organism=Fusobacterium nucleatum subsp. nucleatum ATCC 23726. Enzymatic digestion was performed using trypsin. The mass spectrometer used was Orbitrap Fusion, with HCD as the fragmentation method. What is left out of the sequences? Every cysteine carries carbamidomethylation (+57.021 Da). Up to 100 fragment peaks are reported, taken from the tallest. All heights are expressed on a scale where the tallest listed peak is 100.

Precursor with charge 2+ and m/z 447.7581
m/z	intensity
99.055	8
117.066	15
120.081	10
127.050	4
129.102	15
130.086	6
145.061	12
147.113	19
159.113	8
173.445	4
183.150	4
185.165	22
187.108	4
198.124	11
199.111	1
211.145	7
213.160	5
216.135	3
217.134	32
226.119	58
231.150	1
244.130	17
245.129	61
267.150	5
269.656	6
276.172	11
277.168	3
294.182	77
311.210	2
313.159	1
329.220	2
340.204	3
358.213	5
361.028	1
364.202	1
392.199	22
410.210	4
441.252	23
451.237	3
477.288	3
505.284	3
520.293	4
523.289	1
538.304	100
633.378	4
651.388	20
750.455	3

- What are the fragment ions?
  117.066 (a2), 120.081 (F immonium), 127.050 (b2-H2O), 129.102 (y1-H2O), 130.086 (y1-NH3), 145.061 (b2), 147.113 (y1), 159.113 (internal SV-CO), 183.150 (internal IP-CO), 185.165 (internal VI-CO), 187.108 (internal SV), 211.145 (internal IP), 213.160 (internal VI), 216.135 (a3), 217.134 (internal PF-CO), 226.119 (b3-H2O), 244.130 (b3), 245.129 (internal PF), 269.656 (y4 2+), 276.172 (y2-H2O), 294.182 (y2), 358.213 (internal IPF), 392.199 (internal PFF), 441.252 (y3), 505.284 (internal IPFF), 520.293 (y4-H2O), 538.304 (y4), 651.388 (y5), 750.455 (y6)

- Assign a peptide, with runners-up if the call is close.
  GSVIPFFK (prob. 99%)